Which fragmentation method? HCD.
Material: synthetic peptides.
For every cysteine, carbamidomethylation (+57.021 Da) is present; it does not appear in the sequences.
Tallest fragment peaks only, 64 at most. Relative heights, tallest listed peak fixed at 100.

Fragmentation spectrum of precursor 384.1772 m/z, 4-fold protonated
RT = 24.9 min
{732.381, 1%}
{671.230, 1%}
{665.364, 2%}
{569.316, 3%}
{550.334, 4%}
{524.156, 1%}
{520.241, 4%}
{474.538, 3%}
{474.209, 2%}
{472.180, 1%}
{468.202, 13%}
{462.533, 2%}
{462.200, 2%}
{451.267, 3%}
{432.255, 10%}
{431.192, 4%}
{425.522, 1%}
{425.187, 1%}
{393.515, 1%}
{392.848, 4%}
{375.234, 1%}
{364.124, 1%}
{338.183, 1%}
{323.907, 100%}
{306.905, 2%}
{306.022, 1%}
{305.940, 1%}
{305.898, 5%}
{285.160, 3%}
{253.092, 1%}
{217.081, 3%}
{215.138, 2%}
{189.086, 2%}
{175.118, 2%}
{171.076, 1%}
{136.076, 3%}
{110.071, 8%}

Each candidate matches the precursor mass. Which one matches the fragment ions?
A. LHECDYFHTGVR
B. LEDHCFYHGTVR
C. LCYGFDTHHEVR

Candidate B. The number of matched b and y ions is 5 for A, 10 for B and 2 for C.

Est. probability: 99%
Peak labels:
y4	432.26
immonium H	110.07
y8^2+	520.24
y9^3+	392.85
y10^3+	431.19
y5^2+	285.16
y5	569.32
immonium Y	136.08
y11^3+	474.21
y1	175.12
a2	215.14
y3	375.23
y6	732.38